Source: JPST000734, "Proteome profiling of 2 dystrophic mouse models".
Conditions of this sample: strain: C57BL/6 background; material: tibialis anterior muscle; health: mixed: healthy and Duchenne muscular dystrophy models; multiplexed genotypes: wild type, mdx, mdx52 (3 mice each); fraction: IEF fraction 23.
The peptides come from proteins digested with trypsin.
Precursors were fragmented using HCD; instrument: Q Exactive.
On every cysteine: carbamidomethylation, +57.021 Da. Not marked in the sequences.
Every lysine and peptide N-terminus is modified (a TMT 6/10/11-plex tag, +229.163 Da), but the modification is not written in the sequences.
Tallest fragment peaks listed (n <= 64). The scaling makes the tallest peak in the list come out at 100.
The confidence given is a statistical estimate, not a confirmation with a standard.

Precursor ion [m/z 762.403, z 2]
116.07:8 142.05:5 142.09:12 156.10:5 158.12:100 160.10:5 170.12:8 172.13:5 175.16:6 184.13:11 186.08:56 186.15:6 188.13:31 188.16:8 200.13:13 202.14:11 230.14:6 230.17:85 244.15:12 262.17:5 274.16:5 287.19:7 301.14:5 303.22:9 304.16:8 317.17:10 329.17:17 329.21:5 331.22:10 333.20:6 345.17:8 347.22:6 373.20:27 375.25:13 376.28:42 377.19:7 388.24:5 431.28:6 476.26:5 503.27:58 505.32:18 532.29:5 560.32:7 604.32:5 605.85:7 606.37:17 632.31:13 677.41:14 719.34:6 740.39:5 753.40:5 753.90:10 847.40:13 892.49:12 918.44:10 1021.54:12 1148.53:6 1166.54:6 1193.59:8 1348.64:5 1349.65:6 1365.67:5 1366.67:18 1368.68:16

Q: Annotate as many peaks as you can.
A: 376.28 y1 +K | 505.32 y2 +E | 606.37 y3 +T | 677.41 y4 +A | 892.49 y6 +SQ | 1021.54 y7 +E | 1193.59 y9 +GD | 331.22 b1 +T | 388.24 b2 +G | 503.27 b3 +D | 632.31 b4 +E | 719.34 b5 +S | 847.40 b6 +Q | 918.44 b7 +A | 1148.53 b9 +TE | 303.22 a1 | 604.32 a4 | 753.40 precursor-H2O++ | 230.17 intact tag

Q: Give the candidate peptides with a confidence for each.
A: {"TGDESQATEK": "almost certain"}

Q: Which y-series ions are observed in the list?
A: y1, y2, y3, y4, y6, y7 and y9.

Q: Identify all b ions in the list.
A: b1, b2, b3, b4, b5, b6, b7 and b9.

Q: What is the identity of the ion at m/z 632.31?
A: m/z: 632.31 | Ion: b4 | Description: the first 4 residues (TGDE), charge 1+